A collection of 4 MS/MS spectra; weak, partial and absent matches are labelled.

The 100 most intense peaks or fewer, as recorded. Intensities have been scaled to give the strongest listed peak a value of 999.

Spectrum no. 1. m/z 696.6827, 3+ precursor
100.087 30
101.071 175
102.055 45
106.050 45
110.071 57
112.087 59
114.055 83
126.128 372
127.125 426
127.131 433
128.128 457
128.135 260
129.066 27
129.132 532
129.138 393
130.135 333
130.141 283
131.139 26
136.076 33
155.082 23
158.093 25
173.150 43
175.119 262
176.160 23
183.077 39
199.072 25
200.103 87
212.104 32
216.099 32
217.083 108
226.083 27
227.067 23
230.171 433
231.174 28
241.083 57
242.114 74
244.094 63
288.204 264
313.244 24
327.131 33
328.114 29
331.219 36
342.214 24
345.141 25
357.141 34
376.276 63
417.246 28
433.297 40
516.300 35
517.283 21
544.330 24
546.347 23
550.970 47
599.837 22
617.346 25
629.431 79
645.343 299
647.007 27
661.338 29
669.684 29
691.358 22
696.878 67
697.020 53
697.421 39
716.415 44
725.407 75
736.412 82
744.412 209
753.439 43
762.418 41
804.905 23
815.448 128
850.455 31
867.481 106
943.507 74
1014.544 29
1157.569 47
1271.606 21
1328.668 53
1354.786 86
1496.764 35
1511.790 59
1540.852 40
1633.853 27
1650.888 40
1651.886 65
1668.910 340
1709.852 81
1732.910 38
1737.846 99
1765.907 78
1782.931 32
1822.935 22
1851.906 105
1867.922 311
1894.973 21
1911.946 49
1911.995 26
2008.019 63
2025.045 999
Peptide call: (+42.01)-AQDQGEK(+229.16)ENPM(+15.99)RELR
Estimated confidence: high, 90%
Competing matches: none in contention
Modified residues: acetylation on the N-terminus, a TMT 6/10/11-plex tag on K7 and oxidation on M11
Bonds covered: 8 of 14
Peak labels: 129.13 (tag reporter) | 128.13 (tag reporter) | 230.17 (whole tag) | 127.13 (tag reporter) | 127.13 (tag reporter) | 129.14 (tag reporter) | 126.13 (tag reporter) | 130.14 (tag reporter) | 130.14 (tag reporter) | 288.20 (y2) | 175.12 (y1) | 128.14 (tag reporter) | 101.07 (imm(Q)) | 867.48 (y7-CH4SO) | 114.06 (b1) | 242.11 (b2) | 112.09 (imm(R-NH3)) | 1157.57 (b8) | 102.06 (imm(E)) | 753.44 (y6-CH4SO) | 357.14 (b3) | 1782.93 (y13-CH4SO) | 417.25 (y3) | 231.17 (whole tag 13C) | 131.14 (tag reporter) | 158.09 (y1-NH3) | 1271.61 (b9)

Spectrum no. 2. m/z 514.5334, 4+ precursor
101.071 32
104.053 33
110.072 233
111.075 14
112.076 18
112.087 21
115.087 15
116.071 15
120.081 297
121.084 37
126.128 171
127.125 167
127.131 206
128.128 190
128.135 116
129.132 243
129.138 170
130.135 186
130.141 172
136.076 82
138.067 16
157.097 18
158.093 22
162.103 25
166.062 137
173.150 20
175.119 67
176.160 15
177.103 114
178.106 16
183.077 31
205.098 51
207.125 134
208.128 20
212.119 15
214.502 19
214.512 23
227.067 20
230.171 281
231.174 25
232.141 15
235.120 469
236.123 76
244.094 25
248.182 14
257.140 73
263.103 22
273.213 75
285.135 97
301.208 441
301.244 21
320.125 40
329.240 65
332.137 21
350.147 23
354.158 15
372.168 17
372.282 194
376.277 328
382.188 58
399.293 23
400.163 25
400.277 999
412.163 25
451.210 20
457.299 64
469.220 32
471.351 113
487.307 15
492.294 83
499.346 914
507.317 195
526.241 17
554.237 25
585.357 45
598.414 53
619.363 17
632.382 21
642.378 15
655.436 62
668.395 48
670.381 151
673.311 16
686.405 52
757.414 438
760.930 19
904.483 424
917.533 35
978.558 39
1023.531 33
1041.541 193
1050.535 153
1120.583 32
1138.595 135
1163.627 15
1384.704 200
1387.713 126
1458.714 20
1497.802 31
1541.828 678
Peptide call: (+229.16)-AVVVGFDPHFSYMK(+229.16)
Estimated confidence: very high, 99%
Competing matches: none in contention
Modified residues: a TMT 6/10/11-plex tag on the N-terminus and a TMT 6/10/11-plex tag on K14
Bonds covered: 12 of 13
Peak labels: 400.28 (b2) | 499.35 (b3) | 235.12 (internal PH) | 301.21 (b1) | 757.41 (y4) | 904.48 (y5) | 376.28 (y1) | 120.08 (imm(F)) | 230.17 (whole tag) | 129.13 (tag reporter) | 110.07 (imm(H)) | 127.13 (tag reporter) | 507.32 (y2) | 372.28 (a2) | 1041.54 (y6) | 128.13 (tag reporter) | 130.14 (tag reporter) | 130.14 (tag reporter) | 126.13 (tag reporter) | 129.14 (tag reporter) | 127.13 (tag reporter) | 670.38 (y3) | 1138.60 (y7) | 207.13 (internal PH-CO) | 128.14 (tag reporter) | 177.10 (internal GF-CO) | 471.35 (a3) | 285.14 (internal HF) | 136.08 (imm(Y)) | 236.12 (internal PH 13C) | 273.21 (a1) | 257.14 (internal HF-CO) | 655.44 (b5) | 382.19 (internal PHF) | 598.41 (b4) | 205.10 (internal GF) | 320.13 (internal GFD) | 121.08 (imm(F) 13C) | 917.53 (b7) | 1023.53 (y6-H2O) | 104.05 (imm(M)) | 469.22 (internal PHFS) | 1120.58 (y7-H2O) | 231.17 (whole tag 13C) | 350.15 (internal DPH) | 263.10 (internal FD) | 208.13 (internal PH-CO 13C) | 157.10 (internal VG) | 372.17 (internal HFS) | 178.11 (internal GF-CO 13C) | 354.16 (internal HFS-H2O) | 111.08 (imm(H) 13C)

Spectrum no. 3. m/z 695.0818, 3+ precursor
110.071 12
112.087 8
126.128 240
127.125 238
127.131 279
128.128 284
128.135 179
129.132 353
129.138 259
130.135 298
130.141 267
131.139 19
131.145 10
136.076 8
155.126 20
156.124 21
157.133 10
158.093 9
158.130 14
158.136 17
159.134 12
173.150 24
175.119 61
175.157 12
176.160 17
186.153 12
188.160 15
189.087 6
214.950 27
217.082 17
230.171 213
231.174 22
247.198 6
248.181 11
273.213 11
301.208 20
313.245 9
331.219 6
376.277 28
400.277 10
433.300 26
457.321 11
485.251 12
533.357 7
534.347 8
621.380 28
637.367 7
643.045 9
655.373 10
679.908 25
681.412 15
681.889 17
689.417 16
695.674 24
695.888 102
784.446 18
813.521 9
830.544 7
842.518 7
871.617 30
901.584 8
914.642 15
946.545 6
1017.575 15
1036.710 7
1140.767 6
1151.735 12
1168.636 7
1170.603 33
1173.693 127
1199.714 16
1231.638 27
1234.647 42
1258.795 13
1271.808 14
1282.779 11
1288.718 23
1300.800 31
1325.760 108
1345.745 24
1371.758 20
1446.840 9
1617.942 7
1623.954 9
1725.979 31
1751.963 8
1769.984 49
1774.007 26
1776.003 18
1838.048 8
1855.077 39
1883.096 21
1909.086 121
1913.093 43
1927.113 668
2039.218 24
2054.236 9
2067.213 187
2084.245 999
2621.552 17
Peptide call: (+229.16)-AVK(+229.16)RPASMYSTGK(+229.16)
Estimated confidence: high, 90%
Competing matches: none in contention
Modified residues: a TMT 6/10/11-plex tag on the N-terminus, a TMT 6/10/11-plex tag on K3 and a TMT 6/10/11-plex tag on K13
Bonds covered: 8 of 12
Peak labels: 129.13 (tag reporter) | 130.14 (tag reporter) | 128.13 (tag reporter) | 127.13 (tag reporter) | 130.14 (tag reporter) | 129.14 (tag reporter) | 126.13 (tag reporter) | 127.13 (tag reporter) | 230.17 (whole tag) | 128.14 (tag reporter) | 1170.60 (y9) | 376.28 (y1) | 621.38 (y4) | 433.30 (y2) | 231.17 (whole tag 13C) | 301.21 (b1) | 131.14 (tag reporter) | 784.45 (y5) | 689.42 (parent-NH3³⁺) | 1151.74 (b7-NH3) | 457.32 (b4²⁺) | 1282.78 (b8-NH3) | 273.21 (a1) | 131.15 (tag reporter) | 400.28 (b2) | 112.09 (imm(R-NH3)) | 534.35 (y3) | 136.08 (imm(Y))

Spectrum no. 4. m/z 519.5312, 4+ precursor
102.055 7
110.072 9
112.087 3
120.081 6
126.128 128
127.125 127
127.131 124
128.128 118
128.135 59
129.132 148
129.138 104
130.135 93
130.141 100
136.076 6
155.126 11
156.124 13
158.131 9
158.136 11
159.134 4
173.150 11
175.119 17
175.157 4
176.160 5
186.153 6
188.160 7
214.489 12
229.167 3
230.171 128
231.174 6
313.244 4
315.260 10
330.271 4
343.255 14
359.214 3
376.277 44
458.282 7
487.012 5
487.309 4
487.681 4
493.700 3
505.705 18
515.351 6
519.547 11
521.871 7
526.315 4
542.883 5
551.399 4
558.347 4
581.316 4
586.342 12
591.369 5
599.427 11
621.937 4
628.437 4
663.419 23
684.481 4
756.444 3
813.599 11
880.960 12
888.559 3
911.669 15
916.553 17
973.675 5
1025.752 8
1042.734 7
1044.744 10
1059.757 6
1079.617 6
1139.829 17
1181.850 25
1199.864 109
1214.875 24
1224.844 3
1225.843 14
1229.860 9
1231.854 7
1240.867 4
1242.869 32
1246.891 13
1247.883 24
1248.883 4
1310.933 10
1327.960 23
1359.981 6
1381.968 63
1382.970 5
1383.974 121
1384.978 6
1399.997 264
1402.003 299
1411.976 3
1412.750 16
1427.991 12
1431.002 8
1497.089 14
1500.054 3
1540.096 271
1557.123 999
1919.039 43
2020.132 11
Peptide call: (+229.16)-VEQLGAEGNVEESQK(+229.16)
Estimated confidence: low, 60%
Competing matches: none in contention
Peak labels: 129.13 (tag reporter) | 230.17 (whole tag) | 126.13 (tag reporter) | 127.13 (tag reporter) | 127.13 (tag reporter) | 128.13 (tag reporter) | 129.14 (tag reporter) | 130.14 (tag reporter) | 130.14 (tag reporter) | 128.14 (tag reporter) | 376.28 (y1) | 586.34 (b3) | 102.06 (imm(E)) | 458.28 (b2) | 231.17 (whole tag 13C) | 591.37 (y3) | 558.35 (a3) | 487.31 (y2-NH3) | 756.44 (b5)

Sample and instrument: The sample originates from Homo sapiens. The digestion used trypsin. Instrument used: Q Exactive HF-X. These are deconvoluted peaks, so an ion of higher charge, the precursor included, can appear at its 1+ m/z.